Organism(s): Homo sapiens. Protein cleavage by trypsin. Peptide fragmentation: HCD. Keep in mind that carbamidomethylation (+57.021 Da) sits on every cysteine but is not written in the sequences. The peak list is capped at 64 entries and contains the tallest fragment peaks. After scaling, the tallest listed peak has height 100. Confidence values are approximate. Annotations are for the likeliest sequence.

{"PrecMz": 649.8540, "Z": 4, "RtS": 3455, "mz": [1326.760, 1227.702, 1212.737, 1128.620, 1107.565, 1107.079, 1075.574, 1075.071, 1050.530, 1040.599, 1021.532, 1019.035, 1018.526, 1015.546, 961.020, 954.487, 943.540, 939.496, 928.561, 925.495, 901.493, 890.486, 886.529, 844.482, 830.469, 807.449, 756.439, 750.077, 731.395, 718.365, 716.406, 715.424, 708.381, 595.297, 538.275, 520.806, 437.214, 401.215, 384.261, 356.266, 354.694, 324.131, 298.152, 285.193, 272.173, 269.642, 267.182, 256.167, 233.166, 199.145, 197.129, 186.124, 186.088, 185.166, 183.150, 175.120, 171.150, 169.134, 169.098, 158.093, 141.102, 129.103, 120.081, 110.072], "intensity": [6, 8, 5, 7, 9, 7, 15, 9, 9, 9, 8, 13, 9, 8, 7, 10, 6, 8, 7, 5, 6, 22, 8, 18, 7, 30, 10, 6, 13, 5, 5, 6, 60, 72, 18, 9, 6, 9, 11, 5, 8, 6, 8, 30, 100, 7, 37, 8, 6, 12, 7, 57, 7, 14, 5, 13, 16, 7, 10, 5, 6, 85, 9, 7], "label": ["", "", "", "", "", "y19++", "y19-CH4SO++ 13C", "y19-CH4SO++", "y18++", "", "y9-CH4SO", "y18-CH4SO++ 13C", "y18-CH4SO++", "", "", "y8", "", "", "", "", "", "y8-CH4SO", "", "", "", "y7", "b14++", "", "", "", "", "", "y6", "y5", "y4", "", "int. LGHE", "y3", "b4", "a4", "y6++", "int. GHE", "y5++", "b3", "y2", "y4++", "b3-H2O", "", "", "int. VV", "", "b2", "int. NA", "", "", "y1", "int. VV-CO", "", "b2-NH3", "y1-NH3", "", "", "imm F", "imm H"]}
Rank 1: GKVVIDAFRLINANMM(ox)VLGHEPR, fair; GKVVIDAFRLINANM(ox)MVLGHEPR, speculative
Source protein: 26S proteasome non-ATPase regulatory subunit 14 (PSMD14, O00487) | Organism: Homo sapiens